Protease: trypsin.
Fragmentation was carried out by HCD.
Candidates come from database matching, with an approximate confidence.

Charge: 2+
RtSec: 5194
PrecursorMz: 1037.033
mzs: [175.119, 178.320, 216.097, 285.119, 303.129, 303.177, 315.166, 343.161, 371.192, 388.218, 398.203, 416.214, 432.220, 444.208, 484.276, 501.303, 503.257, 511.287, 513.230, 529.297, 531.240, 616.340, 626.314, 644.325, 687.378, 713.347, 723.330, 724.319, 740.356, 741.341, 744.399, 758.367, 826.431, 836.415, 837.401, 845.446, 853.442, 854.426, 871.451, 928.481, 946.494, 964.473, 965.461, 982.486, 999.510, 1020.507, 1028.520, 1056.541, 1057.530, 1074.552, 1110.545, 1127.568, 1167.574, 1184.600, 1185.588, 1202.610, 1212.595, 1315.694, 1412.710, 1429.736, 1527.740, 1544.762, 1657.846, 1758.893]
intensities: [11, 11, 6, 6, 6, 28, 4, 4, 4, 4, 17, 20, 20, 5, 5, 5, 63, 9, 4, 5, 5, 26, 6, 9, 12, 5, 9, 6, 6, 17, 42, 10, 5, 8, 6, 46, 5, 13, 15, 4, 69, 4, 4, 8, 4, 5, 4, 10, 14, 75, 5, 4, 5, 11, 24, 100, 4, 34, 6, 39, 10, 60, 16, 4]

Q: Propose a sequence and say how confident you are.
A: LSNTLDNLQQTTGAIAEQR (confidence 0.99)

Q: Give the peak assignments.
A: 175.119 = y1; 216.097 = int NT; 285.119 = int SNT-H2O; 303.129 = int SNT; 303.177 = y2; 315.166 = b3; 343.161 = int LDN; 388.218 = a4; 398.203 = b4-H2O; 416.214 = b4; 432.220 = y3; 444.208 = int NTLD; 501.303 = a5; 503.257 = y4; 511.287 = b5-H2O; 529.297 = b5; 616.340 = y5; 626.314 = b6-H2O; 644.325 = b6; 687.378 = y6; 740.356 = b7-H2O; 741.341 = b7-NH3; 744.399 = y7; 758.367 = b7; 845.446 = y8; 853.442 = b8-H2O; 854.426 = b8-NH3; 871.451 = b8; 928.481 = y9-H2O; 946.494 = y9; 982.486 = b9-NH3; 999.510 = b9; 1028.520 = precursor-NH3(2+); 1056.541 = y10-H2O; 1057.530 = y10-NH3; 1074.552 = y10; 1110.545 = b10-NH3; 1127.568 = b10; 1184.600 = y11-H2O; 1185.588 = y11-NH3; 1202.610 = y11; 1315.694 = y12; 1412.710 = y13-NH3; 1429.736 = y13; 1527.740 = y14-NH3; 1544.762 = y14; 1657.846 = y15; 1758.893 = y16

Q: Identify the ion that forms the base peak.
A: At m/z 1202.610 the ion is y11, which denotes the last 11 residues (QQTTGAIAEQR), charge 1+.

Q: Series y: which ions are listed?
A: y1, y2, y3, y4, y5, y6, y7, y8, y9, y10, y11, y12, y13, y14, y15 and y16.

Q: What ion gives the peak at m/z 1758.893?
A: The ion y16 gives the peak at m/z 1758.893; it corresponds to the last 16 residues (TLDNLQQTTGAIAEQR), charge 1+.